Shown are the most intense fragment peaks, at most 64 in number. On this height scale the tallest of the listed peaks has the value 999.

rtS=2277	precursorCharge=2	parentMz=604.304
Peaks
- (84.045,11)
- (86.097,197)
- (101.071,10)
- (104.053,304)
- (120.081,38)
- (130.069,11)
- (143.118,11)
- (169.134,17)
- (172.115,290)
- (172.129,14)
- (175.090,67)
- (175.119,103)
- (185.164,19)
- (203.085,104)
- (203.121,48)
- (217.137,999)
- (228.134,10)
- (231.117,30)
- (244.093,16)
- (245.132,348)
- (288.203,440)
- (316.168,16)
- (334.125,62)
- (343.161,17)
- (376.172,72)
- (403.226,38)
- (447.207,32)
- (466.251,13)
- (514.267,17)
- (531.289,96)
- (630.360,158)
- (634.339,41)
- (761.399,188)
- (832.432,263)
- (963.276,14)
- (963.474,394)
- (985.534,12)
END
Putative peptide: MIMAMVQDIR - very strong, 99%
Modified residues: none
Chemical formula: C50H90N14O14S3
Theoretical neutral mass: 1206.5923 Da
Bonds covered: 8 of 9
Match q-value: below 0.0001
Order not shown by the fragments: M1-I2
What each peak is: Q-NH3 immonium 84.05; L/I immonium 86.10; Q immonium 101.07; M immonium 104.05; int MA-CO 175.09; y1 175.12; int MA 203.09; int MV-CO 203.12; a2 217.14; int VQ 228.13; int MV 231.12; int QD 244.09; b2 245.13; y2 288.20; int IMA 316.17; int MAM 334.13; int VQD 343.16; b3 376.17; y3 403.23; b4 447.21; y4-NH3 514.27; y4 531.29; y5 630.36; y6 761.40; y7 832.43; y8 963.47

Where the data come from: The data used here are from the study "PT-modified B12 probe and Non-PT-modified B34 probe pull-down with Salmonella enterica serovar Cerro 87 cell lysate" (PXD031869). Sample: Salmonella enterica subsp. enterica serovar Cerro. Conditions of this sample: strain: Cerro 87; material: cell lysate pull-down; medium: LB; treatment: PT-modified DNA probe B12 pull-down. Proteins were digested with trypsin. The experiment used Q Exactive as its mass spectrometer.